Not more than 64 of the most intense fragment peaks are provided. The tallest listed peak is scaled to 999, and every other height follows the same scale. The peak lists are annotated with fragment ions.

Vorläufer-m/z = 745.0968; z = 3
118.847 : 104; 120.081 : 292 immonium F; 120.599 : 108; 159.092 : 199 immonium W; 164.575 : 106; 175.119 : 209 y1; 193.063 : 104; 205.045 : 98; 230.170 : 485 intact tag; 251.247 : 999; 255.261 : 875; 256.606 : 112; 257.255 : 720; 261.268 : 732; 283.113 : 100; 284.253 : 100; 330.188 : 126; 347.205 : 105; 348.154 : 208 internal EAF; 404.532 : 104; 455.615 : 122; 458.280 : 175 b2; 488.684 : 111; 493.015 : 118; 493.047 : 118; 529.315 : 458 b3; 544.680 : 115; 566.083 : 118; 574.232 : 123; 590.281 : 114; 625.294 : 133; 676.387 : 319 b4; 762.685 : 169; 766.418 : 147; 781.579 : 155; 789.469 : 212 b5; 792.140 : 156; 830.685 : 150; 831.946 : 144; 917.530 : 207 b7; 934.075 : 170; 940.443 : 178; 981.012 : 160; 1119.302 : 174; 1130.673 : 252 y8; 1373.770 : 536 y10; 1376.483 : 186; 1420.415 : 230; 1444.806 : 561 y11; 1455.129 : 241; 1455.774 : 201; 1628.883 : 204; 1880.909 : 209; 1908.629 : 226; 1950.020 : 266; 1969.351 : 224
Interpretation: (+229.16)-VEAFIAGWGLDEALK(+229.16)R
Probability correct: 0.99
Mods: a TMT 6/10/11-plex tag on the N-terminus and a TMT 6/10/11-plex tag on K15
Theoretical neutral mass: 2232.2672 Da
Mass error: +0.6 ppm
Matched intensity: 31%
Cleavages seen: 8 of 15
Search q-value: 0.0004
Source protein: phosphoenolpyruvate mutase (MGAL_10B037203, A0A8B6HP01)
Position in protein: 194-209

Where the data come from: Material from Mytilus galloprovincialis was analysed. Sample details: run type: fraction series; material: gills; mixed conditions: control, solvent control (acetone) and TDCPP 10 µg/L at 7 and 28 days; extract: high pH reversed-phase peptide fraction; fraction: fraction 7. enzyme=trypsin. The instrument in this experiment was LTQ Orbitrap Elite.